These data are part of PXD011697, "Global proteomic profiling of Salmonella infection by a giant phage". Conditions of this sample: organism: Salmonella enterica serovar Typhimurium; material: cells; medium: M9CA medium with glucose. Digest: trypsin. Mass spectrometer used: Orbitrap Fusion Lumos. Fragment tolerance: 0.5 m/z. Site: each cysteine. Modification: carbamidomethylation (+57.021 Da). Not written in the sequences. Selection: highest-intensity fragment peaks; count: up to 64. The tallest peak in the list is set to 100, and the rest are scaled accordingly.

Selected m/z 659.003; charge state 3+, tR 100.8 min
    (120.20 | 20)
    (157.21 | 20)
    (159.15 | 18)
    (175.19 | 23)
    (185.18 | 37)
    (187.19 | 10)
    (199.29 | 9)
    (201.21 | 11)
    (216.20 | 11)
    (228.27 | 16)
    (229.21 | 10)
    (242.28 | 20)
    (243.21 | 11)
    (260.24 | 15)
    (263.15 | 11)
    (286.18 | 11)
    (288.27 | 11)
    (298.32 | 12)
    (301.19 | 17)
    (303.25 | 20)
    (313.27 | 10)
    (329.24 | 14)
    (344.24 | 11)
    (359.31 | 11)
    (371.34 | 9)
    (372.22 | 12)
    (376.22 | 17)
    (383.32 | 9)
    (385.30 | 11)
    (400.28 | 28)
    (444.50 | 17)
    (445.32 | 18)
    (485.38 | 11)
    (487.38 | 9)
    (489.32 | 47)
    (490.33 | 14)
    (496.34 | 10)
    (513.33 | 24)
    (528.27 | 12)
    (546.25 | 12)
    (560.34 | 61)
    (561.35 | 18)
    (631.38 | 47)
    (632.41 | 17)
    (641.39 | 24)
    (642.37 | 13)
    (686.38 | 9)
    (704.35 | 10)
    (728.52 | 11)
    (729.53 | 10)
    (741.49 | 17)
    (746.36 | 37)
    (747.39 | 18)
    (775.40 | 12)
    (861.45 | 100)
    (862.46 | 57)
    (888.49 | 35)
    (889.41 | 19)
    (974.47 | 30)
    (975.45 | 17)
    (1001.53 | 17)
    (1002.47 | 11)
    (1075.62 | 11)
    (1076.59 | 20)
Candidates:
1. IAISQLDM(+15.99)LLDDAAWQR (confidence 0.99)
Elemental formula: C86H139N23O28S
Matched intensity: 61%
Bond coverage: 14 of 16
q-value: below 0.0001
Peaks accounted for:
mz,ion
157.21,a2+
159.15,immonium W
175.19,y1+
185.18,b2+
286.18,y2-NH3+
298.32,b3+
303.25,y2+
385.30,b4+
485.38,a5+
489.32,y3+
490.33,y3+ isotope
496.34,b5-NH3+
513.33,b5+
560.34,y4+
561.35,y4+ isotope
631.38,y5+
632.41,y5+ isotope
741.49,b7+
746.36,y6+
747.39,y6+ isotope
861.45,y7+
862.46,y7+ isotope
888.49,b8+
889.41,b8+ isotope
974.47,y8+
975.45,y8+ isotope
1001.53,b9+
1002.47,b9+ isotope